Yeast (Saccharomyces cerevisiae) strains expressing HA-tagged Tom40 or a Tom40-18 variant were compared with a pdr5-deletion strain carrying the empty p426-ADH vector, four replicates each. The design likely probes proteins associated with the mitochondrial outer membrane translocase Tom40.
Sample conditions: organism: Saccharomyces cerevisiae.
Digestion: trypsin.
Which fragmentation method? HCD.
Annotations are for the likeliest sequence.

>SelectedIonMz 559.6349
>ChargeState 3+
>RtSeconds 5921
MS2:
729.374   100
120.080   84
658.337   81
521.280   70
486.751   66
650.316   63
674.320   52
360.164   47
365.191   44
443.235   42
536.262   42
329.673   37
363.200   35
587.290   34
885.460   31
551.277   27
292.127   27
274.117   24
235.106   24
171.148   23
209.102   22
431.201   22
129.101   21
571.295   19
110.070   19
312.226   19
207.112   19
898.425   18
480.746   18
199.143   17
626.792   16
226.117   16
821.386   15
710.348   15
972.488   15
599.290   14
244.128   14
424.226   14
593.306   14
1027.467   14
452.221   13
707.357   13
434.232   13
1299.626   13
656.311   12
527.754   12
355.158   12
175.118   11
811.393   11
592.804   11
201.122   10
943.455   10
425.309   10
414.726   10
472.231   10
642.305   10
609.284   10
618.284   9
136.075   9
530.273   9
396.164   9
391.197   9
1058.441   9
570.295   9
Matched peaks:
* 434.232 = y3
* 710.348 = y5
* 811.393 = y6
* 898.425 = y7
* 1027.467 = y8
* 626.792 = y10^2
* 199.143 = b2
* 312.226 = b3
* 425.309 = b4
* 129.101 = y1-H2O
* 618.284 = y10-NH3^2
* 171.148 = a2
* 120.080 = immonium F
Sequences that fit:
- VVLLPQESTFETWK | 99%
Chemical formula: C79H121N17O23 | Precursor mass error: +0.4 ppm | Bond coverage: 8 of 13 | Order not shown by the fragments: P5-Q6, F10-E11, T12-K14